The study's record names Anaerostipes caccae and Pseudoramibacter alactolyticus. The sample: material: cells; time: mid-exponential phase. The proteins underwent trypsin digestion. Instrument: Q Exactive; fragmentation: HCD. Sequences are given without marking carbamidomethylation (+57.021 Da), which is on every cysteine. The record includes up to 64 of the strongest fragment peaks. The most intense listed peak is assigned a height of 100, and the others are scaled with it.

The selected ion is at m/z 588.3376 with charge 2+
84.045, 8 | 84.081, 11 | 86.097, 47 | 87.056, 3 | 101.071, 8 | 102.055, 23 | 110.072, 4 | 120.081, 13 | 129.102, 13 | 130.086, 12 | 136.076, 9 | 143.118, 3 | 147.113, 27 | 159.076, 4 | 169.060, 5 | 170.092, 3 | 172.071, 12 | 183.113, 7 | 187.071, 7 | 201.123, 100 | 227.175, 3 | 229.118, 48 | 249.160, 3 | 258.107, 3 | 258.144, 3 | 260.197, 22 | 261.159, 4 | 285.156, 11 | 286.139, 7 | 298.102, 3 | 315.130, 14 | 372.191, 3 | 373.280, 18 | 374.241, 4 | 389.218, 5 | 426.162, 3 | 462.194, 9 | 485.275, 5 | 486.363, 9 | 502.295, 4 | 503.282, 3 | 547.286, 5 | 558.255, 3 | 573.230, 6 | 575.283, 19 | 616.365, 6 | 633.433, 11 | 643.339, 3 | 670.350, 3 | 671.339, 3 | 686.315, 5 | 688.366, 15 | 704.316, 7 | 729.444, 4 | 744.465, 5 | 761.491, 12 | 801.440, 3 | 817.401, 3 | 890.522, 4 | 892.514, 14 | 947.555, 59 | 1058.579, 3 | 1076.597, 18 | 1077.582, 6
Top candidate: VEGEQFLIIK, 0.99
Chemical formula: C55H90N12O16
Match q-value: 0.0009
From protein: Co-chaperonin GroES (groS, E6MF27)
Organism: Pseudoramibacter alactolyticus
Measured neutral mass: 1174.661 Da
Residues the ladder does not order: none
Annotated peaks:
a2 201.12
y8 947.56
b2 229.12
imm(L/I) 86.10
y1 147.11
imm(E) 102.06
y2 260.20
y3 373.28
y9 1076.60
internal GEQ 315.13
imm(F) 120.08
y1-H2O 129.10
y6 761.49
y1-NH3 130.09
y5 633.43
imm(K-NH3) 84.08
internal GEQF 462.19
y4 486.36
imm(E-H2O) 84.05
imm(Q) 101.07
b3 286.14
internal EG 187.07
y6-NH3 744.47
internal EG-H2O 169.06
internal QFL 389.22
internal FL 261.16
internal EG-CO 159.08
internal FLI 374.24
a3 258.14
internal LI 227.18
y9-H2O 1058.58
internal EQ 258.11